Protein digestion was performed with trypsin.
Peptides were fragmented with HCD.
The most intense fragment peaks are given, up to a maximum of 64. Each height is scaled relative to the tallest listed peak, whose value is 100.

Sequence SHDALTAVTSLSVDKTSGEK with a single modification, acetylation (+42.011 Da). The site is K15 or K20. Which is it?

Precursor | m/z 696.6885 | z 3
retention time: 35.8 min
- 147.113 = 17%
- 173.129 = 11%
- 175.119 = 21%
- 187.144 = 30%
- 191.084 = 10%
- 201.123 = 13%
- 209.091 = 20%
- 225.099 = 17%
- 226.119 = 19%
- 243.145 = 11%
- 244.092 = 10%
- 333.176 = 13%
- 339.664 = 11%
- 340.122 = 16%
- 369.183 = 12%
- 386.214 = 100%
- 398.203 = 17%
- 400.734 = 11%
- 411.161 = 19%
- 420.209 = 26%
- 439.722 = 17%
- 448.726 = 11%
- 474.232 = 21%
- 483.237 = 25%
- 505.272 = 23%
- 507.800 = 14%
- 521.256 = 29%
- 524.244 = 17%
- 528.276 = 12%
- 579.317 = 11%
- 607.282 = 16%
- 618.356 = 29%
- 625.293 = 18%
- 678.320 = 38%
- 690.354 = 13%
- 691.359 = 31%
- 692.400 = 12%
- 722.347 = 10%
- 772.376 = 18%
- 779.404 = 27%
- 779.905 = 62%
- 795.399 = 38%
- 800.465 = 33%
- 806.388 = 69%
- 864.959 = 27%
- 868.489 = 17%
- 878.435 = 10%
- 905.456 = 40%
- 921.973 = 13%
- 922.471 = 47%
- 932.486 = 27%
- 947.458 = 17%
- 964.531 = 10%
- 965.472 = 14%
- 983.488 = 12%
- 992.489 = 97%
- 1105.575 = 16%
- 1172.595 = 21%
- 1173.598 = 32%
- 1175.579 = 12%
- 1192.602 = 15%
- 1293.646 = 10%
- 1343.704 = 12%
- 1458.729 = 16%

When tested against y1 at 147.113, y4 at 420.209 and y5 at 521.256, the placement at K15 holds and the placement at K20 does not. The location is K15: SHDALTAVTSLSVDK[Acetyl]TSGEK.

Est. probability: 0.90
Ion assignments: 992.489 is y9 | 806.388 is y7 | 905.456 is y8 | 678.320 is b7-H2O | 795.399 is b8 | 691.359 is y6 | 521.256 is y5 | 932.486 is y18++ | 420.209 is y4 | 483.237 is b10-H2O++ | 411.161 is b4 | 625.293 is b6 | 439.722 is b9-H2O++ | 524.244 is b5 | 147.113 is y1 | 398.203 is b8++ | 225.099 is b2 | 607.282 is b6-H2O | 1105.575 is y10 | 340.122 is b3 | 1192.602 is y11 | 965.472 is b10-H2O | 333.176 is y3 | 201.123 is internal-VT | 1175.579 is y11-NH3 | 983.488 is b10 | 448.726 is b9++ | 173.129 is internal-VT-CO | 339.664 is b7-H2O++ | 878.435 is b17++ | 1293.646 is y12